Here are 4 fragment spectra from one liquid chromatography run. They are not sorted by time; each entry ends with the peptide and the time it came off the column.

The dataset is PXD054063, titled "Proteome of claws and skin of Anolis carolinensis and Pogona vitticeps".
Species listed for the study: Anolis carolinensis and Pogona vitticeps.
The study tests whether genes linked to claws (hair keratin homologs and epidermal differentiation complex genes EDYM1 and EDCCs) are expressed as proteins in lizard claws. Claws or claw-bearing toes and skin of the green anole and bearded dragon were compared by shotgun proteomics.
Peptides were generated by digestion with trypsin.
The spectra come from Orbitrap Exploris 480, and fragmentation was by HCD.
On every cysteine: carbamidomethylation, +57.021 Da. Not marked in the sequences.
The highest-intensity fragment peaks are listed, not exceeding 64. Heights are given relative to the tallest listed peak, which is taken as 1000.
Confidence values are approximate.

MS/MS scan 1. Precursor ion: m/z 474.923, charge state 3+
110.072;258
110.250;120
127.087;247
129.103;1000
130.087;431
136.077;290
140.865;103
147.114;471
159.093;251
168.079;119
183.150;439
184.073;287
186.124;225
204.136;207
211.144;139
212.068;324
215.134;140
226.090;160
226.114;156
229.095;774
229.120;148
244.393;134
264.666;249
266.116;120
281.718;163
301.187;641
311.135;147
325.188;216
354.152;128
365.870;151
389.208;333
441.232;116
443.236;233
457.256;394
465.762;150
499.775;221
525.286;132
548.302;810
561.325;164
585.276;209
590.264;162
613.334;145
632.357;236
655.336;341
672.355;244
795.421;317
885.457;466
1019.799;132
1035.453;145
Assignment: NNVPINVHAYPGK
Assignment confidence: very strong
Peak annotations: 147.114: y1, 204.136: y2, 301.187: y3, 672.355: y6, 885.457: y8, 443.236: y8²⁺, 499.775: y9²⁺, 548.302: y10²⁺, 365.870: y10³⁺, 229.095: b2, 129.103: y1-H2O, 130.087: y1-NH3, 186.124: y2-H2O, 655.336: y6-NH3, 212.068: b2-NH3, 311.135: b3-NH3, 183.150: int. PI-CO, 211.144: int. PI, 325.188: int. PIN, 632.357: int. PINVHA, 110.072: imm H, 136.077: imm Y
Recorded at 38.0 min

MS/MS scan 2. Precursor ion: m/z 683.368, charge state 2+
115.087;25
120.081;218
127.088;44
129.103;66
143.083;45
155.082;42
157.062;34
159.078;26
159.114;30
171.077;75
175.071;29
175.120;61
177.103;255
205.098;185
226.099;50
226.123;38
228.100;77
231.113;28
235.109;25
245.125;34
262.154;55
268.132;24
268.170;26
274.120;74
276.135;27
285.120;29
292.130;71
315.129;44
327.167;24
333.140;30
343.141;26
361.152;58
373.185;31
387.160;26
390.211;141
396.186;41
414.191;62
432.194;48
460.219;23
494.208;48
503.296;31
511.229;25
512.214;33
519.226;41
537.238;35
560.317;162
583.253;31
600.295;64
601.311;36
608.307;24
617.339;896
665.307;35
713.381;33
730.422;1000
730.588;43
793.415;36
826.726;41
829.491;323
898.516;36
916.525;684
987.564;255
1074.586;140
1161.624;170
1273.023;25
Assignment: GFSSASVIGGLGASR
Assignment confidence: strong
Peak annotations: 175.120: y1, 262.154: y2, 390.211: y4, 503.296: y5, 560.317: y6, 617.339: y7, 730.422: y8, 829.491: y9, 916.525: y10, 987.564: y11, 1074.586: y12, 1161.624: y13, 205.098: b2, 292.130: b3, 537.238: b6, 245.125: y2-NH3, 373.185: y4-NH3, 898.516: y10-H2O, 274.120: b3-H2O, 361.152: b4-H2O, 432.194: b5-H2O, 519.226: b6-H2O, 177.103: a2, 157.062: int. SS-H2O, 159.078: int. SA, 175.071: int. SS, 235.109: int. FS, 333.140: int. SSAS, 120.081: imm F
Recorded at 63.7 min

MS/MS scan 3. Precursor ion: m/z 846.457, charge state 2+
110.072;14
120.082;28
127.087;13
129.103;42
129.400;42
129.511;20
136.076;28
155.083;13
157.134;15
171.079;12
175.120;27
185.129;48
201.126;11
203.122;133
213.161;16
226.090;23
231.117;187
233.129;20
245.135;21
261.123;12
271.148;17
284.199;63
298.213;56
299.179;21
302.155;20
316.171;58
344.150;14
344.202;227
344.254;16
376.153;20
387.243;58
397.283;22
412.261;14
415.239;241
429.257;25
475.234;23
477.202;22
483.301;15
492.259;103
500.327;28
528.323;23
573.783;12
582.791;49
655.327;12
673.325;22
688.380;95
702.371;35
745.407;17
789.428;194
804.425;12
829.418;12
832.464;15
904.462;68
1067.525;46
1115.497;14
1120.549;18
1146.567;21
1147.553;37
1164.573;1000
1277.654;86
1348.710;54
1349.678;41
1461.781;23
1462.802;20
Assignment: MVLALPYDTPVPGYR
Assignment confidence: strong
Peak annotations: 175.120: y1, 492.259: y4, 688.380: y6, 789.428: y7, 904.462: y8, 1067.525: y9, 1164.573: y10, 582.791: y10²⁺, 1277.654: y11, 1461.781: y13, 231.117: b2, 344.202: b3, 415.239: b4, 528.323: b5, 475.234: y4-NH3, 1146.567: y10-H2O, 1147.553: y10-NH3, 573.783: y10-H2O²⁺, 203.122: a2, 387.243: a4, 500.327: a5, 127.087: int. PG-CO, 155.083: int. PG, 157.134: int. LA-CO, 185.129: int. LA, 213.161: int. VL, 233.129: int. PY-CO, 261.123: int. PY, 284.199: int. VLA, 298.213: int. LAL, 376.153: int. PYD, 397.283: int. VLAL, 477.202: int. PYDT, 673.325: int. PYDTPV, 136.076: imm Y
Recorded at 89.8 min

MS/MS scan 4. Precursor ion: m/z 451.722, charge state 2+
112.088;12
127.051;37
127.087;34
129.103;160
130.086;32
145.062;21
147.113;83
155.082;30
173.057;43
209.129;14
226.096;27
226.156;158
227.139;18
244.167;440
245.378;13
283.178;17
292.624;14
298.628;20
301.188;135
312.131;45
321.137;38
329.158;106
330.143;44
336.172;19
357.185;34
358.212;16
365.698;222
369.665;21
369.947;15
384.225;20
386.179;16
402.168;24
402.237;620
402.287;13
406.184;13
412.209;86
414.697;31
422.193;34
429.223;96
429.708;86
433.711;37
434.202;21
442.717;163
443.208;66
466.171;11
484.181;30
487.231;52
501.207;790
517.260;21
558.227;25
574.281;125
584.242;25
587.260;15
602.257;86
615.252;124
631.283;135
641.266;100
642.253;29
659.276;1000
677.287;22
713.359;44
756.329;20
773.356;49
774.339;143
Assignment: GDRGDTGPK
Assignment confidence: very strong
Peak annotations: 147.113: y1, 244.167: y2, 301.188: y3, 402.237: y4, 517.260: y5, 574.281: y6, 365.698: y7²⁺, 173.057: b2, 329.158: b3, 386.179: b4, 501.207: b5, 602.257: b6, 659.276: b7, 330.143: b7²⁺, 756.329: b8, 129.103: y1-H2O, 130.086: y1-NH3, 226.156: y2-H2O, 227.139: y2-NH3, 283.178: y3-H2O, 384.225: y4-H2O, 713.359: y7-NH3, 357.185: y7-NH3²⁺, 414.697: y8-NH3²⁺, 312.131: b3-NH3, 484.181: b5-NH3, 584.242: b6-H2O, 292.624: b6-H2O²⁺, 641.266: b7-H2O, 642.253: b7-NH3, 321.137: b7-H2O²⁺, 369.665: b8-H2O²⁺, 145.062: a2, 631.283: a7, 442.717: precursor-H2O²⁺, 443.208: precursor-NH3²⁺, 127.087: int. GP-CO, 155.082: int. GP, 112.088: imm R-NH3
Recorded at 17.8 min